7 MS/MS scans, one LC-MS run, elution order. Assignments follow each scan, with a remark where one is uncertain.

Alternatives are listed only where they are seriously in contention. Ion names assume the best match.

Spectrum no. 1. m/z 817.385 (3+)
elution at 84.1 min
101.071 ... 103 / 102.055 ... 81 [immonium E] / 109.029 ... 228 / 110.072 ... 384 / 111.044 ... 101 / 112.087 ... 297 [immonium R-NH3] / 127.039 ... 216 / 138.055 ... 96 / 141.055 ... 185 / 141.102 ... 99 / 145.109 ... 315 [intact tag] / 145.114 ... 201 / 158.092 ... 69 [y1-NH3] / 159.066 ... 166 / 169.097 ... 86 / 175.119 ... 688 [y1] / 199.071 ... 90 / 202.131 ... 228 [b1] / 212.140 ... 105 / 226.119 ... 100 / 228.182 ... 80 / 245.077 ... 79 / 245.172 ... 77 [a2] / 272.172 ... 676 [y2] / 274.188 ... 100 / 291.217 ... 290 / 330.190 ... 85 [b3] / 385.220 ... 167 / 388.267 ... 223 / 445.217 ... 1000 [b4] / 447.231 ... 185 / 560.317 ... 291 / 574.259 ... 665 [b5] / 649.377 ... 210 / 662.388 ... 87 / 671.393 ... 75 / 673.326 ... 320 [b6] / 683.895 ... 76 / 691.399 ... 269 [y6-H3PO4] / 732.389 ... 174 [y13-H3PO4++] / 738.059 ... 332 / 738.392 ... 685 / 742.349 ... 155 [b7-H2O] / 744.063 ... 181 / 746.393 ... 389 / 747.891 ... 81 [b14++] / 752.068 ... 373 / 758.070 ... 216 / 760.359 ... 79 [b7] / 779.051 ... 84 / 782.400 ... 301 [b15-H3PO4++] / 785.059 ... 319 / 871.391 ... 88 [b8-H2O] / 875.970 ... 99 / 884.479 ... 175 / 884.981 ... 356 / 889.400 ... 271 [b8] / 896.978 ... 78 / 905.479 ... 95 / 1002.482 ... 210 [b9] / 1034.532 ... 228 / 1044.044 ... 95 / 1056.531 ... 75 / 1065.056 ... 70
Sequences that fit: {"[iTRAQ4plex]-GAGDEVSELPAPARS[Phospho]PPRS[Phospho]PR": 0.99}
Modified residues: an iTRAQ 4-plex tag on the N-terminus, phosphorylation on S15 and phosphorylation on S19 | Residues whose order the peaks leave open: A2-G3, P10-R14, S15-S19

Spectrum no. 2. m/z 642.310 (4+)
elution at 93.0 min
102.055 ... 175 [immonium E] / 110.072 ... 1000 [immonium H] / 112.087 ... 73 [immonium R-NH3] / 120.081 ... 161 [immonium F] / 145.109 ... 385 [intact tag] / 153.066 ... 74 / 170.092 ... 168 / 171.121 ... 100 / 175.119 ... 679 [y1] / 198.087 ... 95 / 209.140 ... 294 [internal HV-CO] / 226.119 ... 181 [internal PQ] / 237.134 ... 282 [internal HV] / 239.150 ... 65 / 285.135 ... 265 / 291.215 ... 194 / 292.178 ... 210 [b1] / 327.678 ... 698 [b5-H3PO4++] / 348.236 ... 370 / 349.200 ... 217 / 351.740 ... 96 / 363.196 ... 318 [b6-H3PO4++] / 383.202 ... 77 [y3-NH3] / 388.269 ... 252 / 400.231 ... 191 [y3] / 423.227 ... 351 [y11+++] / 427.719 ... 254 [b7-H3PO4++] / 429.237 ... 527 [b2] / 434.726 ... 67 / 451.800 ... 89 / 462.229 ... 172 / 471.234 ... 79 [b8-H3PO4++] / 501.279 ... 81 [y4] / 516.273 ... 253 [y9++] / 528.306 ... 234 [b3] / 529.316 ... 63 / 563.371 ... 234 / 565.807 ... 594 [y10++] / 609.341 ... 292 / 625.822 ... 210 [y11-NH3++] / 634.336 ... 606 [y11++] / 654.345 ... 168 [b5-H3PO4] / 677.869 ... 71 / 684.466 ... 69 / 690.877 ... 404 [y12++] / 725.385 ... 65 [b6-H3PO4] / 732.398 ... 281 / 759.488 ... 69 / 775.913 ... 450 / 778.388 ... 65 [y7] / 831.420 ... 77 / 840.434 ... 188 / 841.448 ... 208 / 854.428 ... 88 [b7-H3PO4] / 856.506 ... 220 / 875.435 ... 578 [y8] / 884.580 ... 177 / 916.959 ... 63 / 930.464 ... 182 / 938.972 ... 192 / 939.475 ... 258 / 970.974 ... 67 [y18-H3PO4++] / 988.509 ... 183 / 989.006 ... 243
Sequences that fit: {"[iTRAQ4plex]-FHVGS[Phospho]AESM[Oxidation]LHVRPGGYTPQR": 0.95}
Modified residues: an iTRAQ 4-plex tag on the N-terminus, phosphorylation on S5 and oxidation on M9 | Residues whose order the peaks leave open: G4-M9, G15-Y17, P19-Q20

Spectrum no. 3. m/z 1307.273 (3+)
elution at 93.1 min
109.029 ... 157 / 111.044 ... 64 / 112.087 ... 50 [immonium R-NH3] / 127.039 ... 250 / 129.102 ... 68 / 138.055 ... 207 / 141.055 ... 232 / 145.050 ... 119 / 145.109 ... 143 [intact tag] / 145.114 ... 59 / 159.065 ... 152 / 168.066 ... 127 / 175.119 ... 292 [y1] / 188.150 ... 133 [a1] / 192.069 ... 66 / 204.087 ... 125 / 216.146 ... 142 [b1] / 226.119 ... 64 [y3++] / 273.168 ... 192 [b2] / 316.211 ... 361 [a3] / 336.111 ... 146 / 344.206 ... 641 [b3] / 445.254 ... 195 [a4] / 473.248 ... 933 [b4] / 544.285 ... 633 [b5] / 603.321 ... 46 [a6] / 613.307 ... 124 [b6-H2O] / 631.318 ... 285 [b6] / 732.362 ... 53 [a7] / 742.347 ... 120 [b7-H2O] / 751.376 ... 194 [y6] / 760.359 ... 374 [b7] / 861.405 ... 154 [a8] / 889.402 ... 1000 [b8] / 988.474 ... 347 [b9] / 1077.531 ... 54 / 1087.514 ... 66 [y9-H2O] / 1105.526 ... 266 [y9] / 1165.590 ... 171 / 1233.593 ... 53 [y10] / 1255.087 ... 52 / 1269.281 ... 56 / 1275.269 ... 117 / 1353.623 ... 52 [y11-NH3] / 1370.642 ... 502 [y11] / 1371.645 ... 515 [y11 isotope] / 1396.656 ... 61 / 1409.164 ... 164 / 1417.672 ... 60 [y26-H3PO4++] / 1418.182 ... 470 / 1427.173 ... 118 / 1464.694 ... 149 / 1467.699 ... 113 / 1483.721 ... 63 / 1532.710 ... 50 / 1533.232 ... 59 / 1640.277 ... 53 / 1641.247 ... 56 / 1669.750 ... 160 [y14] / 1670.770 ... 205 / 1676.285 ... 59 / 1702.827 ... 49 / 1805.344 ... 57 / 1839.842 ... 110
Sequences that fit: {"[iTRAQ4plex]-AGAEASEEVPQTSLSSARPGT[Phospho]PSDHQPQEATQFER": 0.30, "[iTRAQ4plex]-AGAEASEEVPQTS[Phospho]LSSARPGTPSDHQPQEATQFER": 0.20, "[iTRAQ4plex]-AGAEASEEVPQT[Phospho]SLSSARPGTPSDHQPQEATQFER": 0.15, "[iTRAQ4plex]-AGAEASEEVPQTSLS[Phospho]SARPGTPSDHQPQEATQFER": 0.10}
Positional isomers that this scan does not fully resolve.

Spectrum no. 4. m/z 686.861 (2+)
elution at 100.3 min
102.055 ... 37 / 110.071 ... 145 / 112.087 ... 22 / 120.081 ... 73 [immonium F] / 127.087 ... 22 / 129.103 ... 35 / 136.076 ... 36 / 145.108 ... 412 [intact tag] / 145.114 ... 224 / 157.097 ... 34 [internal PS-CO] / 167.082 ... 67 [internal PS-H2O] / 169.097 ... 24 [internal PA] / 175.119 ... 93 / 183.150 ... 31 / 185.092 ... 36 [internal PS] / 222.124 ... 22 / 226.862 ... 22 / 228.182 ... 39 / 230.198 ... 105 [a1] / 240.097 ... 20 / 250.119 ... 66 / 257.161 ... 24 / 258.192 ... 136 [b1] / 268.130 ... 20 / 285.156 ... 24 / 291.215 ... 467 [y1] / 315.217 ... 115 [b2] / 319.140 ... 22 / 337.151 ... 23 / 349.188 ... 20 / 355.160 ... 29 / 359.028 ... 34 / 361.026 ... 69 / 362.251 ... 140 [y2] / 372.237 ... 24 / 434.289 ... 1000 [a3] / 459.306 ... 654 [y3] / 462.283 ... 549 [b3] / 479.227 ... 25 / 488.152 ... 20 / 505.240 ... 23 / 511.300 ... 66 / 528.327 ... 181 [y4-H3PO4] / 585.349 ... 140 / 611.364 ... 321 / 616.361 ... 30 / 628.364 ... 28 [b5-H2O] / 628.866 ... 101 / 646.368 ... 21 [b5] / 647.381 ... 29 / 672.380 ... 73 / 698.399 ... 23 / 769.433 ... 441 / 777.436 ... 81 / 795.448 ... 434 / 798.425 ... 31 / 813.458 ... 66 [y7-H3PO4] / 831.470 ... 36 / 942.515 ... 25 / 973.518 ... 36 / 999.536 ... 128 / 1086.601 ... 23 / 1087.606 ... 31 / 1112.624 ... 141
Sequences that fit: {"[iTRAQ4plex]-IGFPSTS[Phospho]PAK[iTRAQ4plex]": 0.90}
Modified residues: an iTRAQ 4-plex tag on the N-terminus, phosphorylation on S7 and an iTRAQ 4-plex tag on K10 | Residues whose order the peaks leave open: P4-S5, T6-S7

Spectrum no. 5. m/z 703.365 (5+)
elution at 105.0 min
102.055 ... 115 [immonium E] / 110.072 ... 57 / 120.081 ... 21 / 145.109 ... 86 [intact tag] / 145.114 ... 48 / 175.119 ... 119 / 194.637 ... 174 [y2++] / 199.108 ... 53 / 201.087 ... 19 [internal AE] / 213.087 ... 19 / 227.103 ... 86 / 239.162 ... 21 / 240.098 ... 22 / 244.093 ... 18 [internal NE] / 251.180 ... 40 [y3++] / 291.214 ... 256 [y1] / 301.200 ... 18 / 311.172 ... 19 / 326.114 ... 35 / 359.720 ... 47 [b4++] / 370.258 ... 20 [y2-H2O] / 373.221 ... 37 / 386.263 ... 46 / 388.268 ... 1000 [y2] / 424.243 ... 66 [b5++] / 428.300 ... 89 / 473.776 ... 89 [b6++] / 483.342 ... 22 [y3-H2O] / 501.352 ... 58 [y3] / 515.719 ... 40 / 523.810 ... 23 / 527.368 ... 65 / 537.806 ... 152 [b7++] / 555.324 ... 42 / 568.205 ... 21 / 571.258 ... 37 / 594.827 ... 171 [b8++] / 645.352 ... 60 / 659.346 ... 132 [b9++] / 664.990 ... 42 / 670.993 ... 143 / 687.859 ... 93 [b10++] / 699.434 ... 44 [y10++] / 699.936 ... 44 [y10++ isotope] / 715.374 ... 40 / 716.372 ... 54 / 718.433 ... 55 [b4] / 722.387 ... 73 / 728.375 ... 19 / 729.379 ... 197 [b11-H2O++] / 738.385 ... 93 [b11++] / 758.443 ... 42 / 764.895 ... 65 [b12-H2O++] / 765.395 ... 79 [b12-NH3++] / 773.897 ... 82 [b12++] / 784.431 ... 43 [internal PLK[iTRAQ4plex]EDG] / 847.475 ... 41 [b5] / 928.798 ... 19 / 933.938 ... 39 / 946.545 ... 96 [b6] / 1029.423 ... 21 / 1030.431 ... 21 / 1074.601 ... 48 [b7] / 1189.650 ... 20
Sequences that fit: {"[iTRAQ4plex]-VSK[iTRAQ4plex]DEVQNEGTAAESDS[Phospho]PLK[iTRAQ4plex]EDGLLPK[iTRAQ4plex]": 0.65, "[iTRAQ4plex]-VSK[iTRAQ4plex]DEVQNEGT[Phospho]AAESDSPLK[iTRAQ4plex]EDGLLPK[iTRAQ4plex]": 0.20, "[iTRAQ4plex]-VSK[iTRAQ4plex]DEVQNEGTAAES[Phospho]DSPLK[iTRAQ4plex]EDGLLPK[iTRAQ4plex]": 0.15}
Positional isomers that this scan does not fully resolve.

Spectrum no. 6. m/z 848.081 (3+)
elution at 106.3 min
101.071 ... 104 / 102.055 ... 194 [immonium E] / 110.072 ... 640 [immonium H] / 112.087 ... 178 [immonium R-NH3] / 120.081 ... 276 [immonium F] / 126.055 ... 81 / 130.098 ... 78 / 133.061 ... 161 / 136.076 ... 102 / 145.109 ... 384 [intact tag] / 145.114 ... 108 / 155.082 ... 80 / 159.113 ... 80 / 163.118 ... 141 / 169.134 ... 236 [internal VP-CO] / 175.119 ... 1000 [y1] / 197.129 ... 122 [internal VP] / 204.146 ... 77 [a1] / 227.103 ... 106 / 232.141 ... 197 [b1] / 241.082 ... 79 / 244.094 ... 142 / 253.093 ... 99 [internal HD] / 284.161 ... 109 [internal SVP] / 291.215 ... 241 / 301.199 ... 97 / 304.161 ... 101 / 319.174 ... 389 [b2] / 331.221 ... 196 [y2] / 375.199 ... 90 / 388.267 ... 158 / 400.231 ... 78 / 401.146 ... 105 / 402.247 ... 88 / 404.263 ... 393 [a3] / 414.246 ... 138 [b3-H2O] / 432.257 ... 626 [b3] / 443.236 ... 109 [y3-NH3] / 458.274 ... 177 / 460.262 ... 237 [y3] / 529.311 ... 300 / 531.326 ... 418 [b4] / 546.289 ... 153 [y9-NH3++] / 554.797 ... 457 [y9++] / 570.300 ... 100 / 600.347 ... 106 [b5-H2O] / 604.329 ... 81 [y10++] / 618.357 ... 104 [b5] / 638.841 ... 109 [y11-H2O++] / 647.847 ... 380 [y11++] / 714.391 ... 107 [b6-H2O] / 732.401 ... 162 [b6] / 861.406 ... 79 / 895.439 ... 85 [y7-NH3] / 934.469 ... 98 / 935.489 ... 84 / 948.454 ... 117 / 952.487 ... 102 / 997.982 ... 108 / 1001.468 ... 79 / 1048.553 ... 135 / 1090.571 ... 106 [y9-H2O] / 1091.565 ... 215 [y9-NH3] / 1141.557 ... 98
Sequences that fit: {"[iTRAQ4plex]-SSIVSNS[Phospho]SFDSVPVSLHDERR": 0.50, "[iTRAQ4plex]-SSIVSNSS[Phospho]FDSVPVSLHDERR": 0.35, "[iTRAQ4plex]-SSIVSNSSFDS[Phospho]VPVSLHDERR": 0.05}
Positional isomers that this scan does not fully resolve.

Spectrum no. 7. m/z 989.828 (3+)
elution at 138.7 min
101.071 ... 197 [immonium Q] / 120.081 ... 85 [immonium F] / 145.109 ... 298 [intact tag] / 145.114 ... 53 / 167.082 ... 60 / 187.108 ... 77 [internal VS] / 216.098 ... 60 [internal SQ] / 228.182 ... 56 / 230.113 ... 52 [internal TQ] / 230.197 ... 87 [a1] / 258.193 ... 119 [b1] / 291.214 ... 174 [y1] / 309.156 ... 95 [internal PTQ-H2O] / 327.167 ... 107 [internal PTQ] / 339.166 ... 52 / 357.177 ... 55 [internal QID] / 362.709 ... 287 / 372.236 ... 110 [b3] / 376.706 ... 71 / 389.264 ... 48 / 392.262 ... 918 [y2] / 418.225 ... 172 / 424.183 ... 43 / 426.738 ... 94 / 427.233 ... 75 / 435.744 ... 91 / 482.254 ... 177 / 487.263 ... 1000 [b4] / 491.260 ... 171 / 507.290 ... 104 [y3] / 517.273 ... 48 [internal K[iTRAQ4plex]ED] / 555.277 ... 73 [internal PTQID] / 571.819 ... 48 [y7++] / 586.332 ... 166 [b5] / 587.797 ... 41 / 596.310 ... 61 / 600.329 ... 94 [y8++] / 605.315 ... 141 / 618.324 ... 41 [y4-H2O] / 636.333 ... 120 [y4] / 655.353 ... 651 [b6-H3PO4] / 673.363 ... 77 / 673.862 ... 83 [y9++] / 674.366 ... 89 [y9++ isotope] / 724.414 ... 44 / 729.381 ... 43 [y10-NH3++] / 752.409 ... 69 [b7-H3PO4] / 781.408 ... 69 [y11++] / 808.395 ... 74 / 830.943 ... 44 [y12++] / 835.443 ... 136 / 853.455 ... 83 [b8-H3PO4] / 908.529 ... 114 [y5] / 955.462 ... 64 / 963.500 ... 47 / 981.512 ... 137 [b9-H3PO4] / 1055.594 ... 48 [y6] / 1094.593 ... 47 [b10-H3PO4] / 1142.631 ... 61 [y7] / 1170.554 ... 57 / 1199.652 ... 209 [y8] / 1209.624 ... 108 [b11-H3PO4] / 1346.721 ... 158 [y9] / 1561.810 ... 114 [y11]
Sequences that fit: {"[iTRAQ4plex]-LGGDVS[Phospho]PTQIDVSQFGSFK[iTRAQ4plex]EDTK[iTRAQ4plex]": 0.60, "[iTRAQ4plex]-LGGDVSPT[Phospho]QIDVSQFGSFK[iTRAQ4plex]EDTK[iTRAQ4plex]": 0.40}
Positional isomers that this scan does not fully resolve.

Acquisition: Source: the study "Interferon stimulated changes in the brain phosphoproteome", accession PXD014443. The sample was sourced from Mus musculus. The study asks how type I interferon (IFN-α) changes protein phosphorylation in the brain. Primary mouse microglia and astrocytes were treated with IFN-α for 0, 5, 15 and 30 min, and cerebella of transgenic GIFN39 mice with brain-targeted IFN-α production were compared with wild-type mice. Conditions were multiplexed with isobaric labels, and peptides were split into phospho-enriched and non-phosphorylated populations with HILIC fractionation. Sample conditions: material: primary astrocytes; extract: singly phosphorylated peptides; fraction: 2. The protease here was trypsin. Acquisition instrument: Q Exactive.